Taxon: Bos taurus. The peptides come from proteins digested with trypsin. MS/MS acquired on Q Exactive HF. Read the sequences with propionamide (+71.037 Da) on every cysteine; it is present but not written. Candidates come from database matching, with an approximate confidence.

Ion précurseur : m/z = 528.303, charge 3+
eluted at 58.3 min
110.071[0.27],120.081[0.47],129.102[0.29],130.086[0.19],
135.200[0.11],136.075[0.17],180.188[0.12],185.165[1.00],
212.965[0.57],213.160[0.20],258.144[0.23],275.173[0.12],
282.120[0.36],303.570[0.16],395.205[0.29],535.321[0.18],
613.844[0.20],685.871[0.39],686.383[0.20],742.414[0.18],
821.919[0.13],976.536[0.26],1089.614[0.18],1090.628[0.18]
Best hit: VISGHLEALQFLQK, probability 0.99
PTMs: none; Matched intensity: 75%; Backbone bonds with an ion: 7 of 13; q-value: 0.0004; Measured neutral mass: 1581.887 Da
Explained peaks:
275.173,y2 +QK
535.321,y4 +FL
976.536,y8
1089.614,y9 +L
613.844,y10++ +H
685.871,y12++ +SG
742.414,y13++ +I
213.160,b2 +VI
129.102,y1-H2O
130.086,y1-NH3
258.144,y2-NH3
185.165,a2
282.120,internal-SGH
395.205,internal-ISGH
110.071,imm H
120.081,imm F